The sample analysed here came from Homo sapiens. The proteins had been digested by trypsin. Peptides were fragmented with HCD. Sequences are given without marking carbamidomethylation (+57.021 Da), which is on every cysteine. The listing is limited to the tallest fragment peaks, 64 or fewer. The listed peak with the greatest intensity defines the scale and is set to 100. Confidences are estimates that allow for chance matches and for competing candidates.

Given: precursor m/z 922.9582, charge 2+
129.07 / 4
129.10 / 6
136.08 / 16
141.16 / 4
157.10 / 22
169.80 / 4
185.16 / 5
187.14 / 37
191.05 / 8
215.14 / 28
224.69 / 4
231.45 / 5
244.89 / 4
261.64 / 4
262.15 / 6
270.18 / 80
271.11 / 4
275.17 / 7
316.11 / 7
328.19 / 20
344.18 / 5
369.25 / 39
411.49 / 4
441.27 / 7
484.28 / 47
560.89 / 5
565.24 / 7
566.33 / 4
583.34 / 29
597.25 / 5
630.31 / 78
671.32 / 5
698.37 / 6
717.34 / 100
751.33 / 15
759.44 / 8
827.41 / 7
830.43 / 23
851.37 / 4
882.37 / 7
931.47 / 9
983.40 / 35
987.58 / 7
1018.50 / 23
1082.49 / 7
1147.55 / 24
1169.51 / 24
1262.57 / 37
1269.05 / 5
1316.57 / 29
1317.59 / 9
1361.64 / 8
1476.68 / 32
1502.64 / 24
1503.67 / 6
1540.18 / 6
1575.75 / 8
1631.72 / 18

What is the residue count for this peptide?
16 amino acid residues.

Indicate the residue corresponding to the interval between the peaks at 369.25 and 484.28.
The gap equals 115.03 and corresponds to aspartate (D), which has a residue mass of 115.03.

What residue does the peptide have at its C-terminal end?
Lysine, written K.

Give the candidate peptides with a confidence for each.
[+43.0058]-LLVDVDESTLSPEEQK
Est. probability: 99%

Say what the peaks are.
717.34 y6; 270.18 b2; 630.31 y5; 484.28 b4; 369.25 b3; 187.14 TL-CO internal; 1262.57 y11; 1476.68 y13; 583.34 b5; 215.14 TL internal; 1147.55 y10; 830.43 y7; 1018.50 y9; 157.10 b1; 328.19 LVD internal; 931.47 y8; 1361.64 y12; 1575.75 y14; 275.17 y2; 827.41 b7; 129.10 a1; 698.37 b6

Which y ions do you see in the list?
y2, y5, y6, y7, y8, y9, y10, y11, y12, y13 and y14.

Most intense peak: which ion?
It is y6 at m/z 717.34: the last 6 residues (SPEEQK), charge 1+.